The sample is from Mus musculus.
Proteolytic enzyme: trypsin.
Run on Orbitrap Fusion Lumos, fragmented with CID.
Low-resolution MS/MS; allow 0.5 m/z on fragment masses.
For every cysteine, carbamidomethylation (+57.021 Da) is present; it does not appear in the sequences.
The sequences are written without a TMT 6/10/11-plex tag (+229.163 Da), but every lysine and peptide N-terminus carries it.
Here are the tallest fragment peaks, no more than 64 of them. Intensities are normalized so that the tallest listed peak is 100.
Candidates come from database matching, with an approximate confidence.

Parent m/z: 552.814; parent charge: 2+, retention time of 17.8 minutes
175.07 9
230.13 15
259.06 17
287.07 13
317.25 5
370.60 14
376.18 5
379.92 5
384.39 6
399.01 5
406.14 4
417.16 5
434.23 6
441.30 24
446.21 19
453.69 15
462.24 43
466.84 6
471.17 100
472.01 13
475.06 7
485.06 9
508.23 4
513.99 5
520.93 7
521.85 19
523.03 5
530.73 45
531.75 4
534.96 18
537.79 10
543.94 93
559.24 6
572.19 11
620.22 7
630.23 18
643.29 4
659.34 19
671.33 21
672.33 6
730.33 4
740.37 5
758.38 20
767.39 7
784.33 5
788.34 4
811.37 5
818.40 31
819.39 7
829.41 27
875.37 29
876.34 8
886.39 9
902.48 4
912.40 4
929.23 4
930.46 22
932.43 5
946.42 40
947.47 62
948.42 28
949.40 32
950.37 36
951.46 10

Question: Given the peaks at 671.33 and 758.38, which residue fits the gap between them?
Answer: The residue mass of serine (S) is 87.03, which matches the gap of 87.05.

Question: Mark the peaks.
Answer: y1 175.07; a1 or y2-NH3 259.06; b1 287.07; y4-NH3 417.16; y4 434.23; precursor-H2O++ 543.94; b4 572.19; y6 620.22; b5 671.33; b5 13C 672.33; b6-H2O 740.37; b6 758.38; b7-H2O 811.37; y8 818.40; y8 13C 819.39; b7 829.41; a8 902.48; b8-H2O 912.40; b8 930.46

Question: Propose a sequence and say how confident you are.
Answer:
* GPTSVSATR	firm, 99%